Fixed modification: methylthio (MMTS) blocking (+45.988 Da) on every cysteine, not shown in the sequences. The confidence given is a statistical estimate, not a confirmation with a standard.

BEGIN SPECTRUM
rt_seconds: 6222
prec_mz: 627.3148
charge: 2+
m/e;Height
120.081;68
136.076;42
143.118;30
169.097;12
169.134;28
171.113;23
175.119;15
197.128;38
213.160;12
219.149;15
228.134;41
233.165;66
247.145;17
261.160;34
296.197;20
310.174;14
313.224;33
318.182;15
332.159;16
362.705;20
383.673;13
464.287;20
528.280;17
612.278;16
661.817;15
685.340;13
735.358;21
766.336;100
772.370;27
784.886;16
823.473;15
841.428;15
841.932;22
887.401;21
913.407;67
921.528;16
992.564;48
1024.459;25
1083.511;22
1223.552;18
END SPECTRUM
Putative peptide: VAGIFPCPTFR
Estimated confidence: 99%
Bonds covered: 5 of 10; Protein: CLPTM1 regulator of GABA type A receptor forward trafficking (Clptm1, A0ABK0M049); Protein's organism: Rattus norvegicus
Fragment annotation: y6 (766.336), immonium F (120.081), y7 (913.407), b3 (228.134), a2 (143.118), b2 (171.113), y9 (1083.511), y1 (175.119), internal-GIF (318.182), y6^2+ (383.673)

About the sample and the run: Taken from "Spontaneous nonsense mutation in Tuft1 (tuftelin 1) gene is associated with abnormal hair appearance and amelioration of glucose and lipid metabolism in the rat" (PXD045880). The sample is from Rattus norvegicus. Sample conditions: strain: BXH6 recombinant inbred; material: liver; genotype: wild type. Proteins were proteolysed with trypsin. The spectra come from Orbitrap Exploris 480, and fragmentation was by HCD.